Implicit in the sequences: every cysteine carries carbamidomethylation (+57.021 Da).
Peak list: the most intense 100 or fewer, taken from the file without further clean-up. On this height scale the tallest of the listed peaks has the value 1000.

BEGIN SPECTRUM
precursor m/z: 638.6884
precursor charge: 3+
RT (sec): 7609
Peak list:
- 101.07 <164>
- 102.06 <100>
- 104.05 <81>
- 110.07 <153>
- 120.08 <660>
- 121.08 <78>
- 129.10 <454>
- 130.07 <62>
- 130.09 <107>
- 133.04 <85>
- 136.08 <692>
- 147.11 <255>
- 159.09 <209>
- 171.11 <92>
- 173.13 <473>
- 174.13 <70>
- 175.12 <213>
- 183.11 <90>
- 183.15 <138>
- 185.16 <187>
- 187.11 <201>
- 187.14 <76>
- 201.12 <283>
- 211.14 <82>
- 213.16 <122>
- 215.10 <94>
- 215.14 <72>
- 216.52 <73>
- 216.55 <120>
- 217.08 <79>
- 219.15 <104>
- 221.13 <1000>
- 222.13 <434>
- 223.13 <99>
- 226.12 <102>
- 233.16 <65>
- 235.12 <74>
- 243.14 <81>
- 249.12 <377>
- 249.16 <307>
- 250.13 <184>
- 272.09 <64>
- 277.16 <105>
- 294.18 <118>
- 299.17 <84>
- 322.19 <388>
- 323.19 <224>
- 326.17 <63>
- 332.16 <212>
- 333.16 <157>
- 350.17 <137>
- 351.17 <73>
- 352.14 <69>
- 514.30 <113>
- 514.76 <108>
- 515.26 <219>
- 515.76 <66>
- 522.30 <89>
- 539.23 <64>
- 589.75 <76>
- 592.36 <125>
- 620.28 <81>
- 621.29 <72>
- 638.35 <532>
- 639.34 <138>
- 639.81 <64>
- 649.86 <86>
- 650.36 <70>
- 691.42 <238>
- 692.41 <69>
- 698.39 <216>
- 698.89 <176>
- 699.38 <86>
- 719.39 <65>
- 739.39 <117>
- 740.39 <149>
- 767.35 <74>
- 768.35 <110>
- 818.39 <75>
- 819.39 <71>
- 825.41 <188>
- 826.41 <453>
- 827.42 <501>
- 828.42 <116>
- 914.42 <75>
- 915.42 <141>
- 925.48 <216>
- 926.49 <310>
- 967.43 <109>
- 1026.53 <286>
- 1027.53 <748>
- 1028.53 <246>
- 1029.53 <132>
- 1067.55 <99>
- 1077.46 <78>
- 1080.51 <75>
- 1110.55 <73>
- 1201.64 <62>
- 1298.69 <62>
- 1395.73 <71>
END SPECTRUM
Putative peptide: IYNKPPPEGNIVAQVFK
Reliability: almost certain, 99%
Alternative assignments: nothing close
Elemental formula: C90H140N22O24
Calculated monoisotopic mass: 1913.0411 Da
Share of listed intensity explained: 24%
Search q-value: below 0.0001
Protein match: Solute carrier family 15 member 2 (SLC15A2, Q16348)
Position in protein: 241-257
Protein's organism: Homo sapiens
Labelled peaks: Y immonium at 136.08; F immonium at 120.08; y1-H2O at 129.10; a2 at 249.16; y1 at 147.11; y6 at 691.42; y13^2 at 698.39; y13^2 isotope at 698.89; Q immonium at 101.07; y2 at 294.18; y1-NH3 at 130.09; b2 at 277.16; E immonium at 102.06; y13^2 2nd isotope at 699.38; y12^2 at 649.86; F immonium isotope at 121.08; b10 at 1110.55; y12^2 isotope at 650.36; y12 at 1298.69; y11 at 1201.64

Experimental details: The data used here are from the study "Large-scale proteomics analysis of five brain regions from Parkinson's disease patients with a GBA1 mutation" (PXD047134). Species sampled: Homo sapiens. Conditions of this sample: material: brain tissue; clinical group: idiopathic Parkinson's disease. enzyme=trypsin. The fragmentation method was HCD, and the measurements were made on Q Exactive HF.